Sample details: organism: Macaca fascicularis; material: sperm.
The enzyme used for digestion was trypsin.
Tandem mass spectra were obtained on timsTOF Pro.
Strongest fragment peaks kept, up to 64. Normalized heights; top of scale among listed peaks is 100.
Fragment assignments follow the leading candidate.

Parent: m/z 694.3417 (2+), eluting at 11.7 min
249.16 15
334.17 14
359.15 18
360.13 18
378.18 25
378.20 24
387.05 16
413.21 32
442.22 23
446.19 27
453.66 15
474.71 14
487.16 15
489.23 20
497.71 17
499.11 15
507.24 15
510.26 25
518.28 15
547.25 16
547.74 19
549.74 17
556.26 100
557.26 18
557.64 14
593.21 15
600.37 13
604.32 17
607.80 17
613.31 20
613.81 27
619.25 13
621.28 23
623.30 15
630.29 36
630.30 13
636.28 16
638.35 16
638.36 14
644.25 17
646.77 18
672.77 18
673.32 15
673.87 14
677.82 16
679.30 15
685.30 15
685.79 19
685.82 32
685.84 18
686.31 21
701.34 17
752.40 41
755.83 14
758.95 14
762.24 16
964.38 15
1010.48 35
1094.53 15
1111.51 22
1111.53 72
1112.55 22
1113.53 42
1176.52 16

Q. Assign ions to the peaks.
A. 249.16 a2, 378.20 b3, 413.21 y3, 489.23 b4-H2O, 507.24 b4, 510.26 y4, 547.25 y9-H2O++, 556.26 y9++, 621.28 b10++, 636.28 b5, 638.36 y5, 685.82 precursor-NH3++, 752.40 y6, 1010.48 y8, 1094.53 b9-H2O, 1111.53 y9

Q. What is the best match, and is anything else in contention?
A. YITEENKPHEK
Est. probability: 99%
Competing matches: none

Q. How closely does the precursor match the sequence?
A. The theoretical value, m/z 694.3462, yields a relative error of -6.6 ppm.

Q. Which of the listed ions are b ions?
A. b3, b4, b5 and b10.

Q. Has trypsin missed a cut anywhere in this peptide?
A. No, none.